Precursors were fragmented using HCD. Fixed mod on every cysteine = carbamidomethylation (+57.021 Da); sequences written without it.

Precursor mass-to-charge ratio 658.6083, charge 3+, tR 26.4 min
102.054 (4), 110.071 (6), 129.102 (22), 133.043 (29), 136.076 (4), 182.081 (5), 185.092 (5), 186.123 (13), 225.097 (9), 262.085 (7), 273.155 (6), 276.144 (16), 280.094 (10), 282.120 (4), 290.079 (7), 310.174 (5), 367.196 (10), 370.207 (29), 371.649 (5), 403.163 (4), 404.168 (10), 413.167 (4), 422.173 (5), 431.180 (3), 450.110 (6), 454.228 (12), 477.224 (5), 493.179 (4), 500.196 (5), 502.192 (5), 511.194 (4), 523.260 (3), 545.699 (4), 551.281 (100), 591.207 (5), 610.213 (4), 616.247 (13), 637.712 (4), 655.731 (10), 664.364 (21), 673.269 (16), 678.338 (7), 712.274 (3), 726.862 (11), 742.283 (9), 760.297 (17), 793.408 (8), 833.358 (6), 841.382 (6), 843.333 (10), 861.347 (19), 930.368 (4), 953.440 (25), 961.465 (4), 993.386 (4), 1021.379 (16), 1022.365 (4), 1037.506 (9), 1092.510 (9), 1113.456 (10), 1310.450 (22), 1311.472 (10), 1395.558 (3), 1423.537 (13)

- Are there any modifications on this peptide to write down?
  No, none.

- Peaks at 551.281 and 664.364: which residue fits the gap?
  The residue mass of leucine or isoleucine (L/I) is 113.084, which matches the gap of 113.083.

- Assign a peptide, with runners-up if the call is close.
  1. SRCPDGSTCCELPSGKY (confidence 99%)

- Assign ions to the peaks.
  182.081 -> y1; 310.174 -> y2; 367.196 -> y3; 454.228 -> y4; 551.281 -> y5; 276.144 -> y5^2; 664.364 -> y6; 793.408 -> y7; 953.440 -> y8; 477.224 -> y8^2; 1113.456 -> y9; 404.168 -> b3; 616.247 -> b5; 673.269 -> b6; 760.297 -> b7; 861.347 -> b8; 431.180 -> b8^2; 1021.379 -> b9; 511.194 -> b9^2; 591.207 -> b10^2; 1310.450 -> b11; 655.731 -> b11^2; 1423.537 -> b12; 712.274 -> b12^2; 742.283 -> b7-18; 371.649 -> b7-18^2; 843.333 -> b8-18; 422.173 -> b8-18^2; 502.192 -> b9-18^2; 833.358 -> a8; 993.386 -> a9; 185.092 -> internal PS; 186.123 -> internal GK; 262.085 -> internal TC; 273.155 -> internal SGK; 290.079 -> internal CE; 370.207 -> internal PSGK; 403.163 -> internal CEL; 450.110 -> internal CCE; 102.054 -> Imm-E; 133.043 -> Imm-C(cam); 136.076 -> Imm-Y

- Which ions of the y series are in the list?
  y1, y2, y3, y4, y5, y6, y7, y8 and y9.

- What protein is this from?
  Progranulin (GRN, P28799), residues 213 to 229.

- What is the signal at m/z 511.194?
  The peak at m/z 511.194 belongs to b9^2, i.e. the first 9 residues (SRCPDGSTC), charge 2+.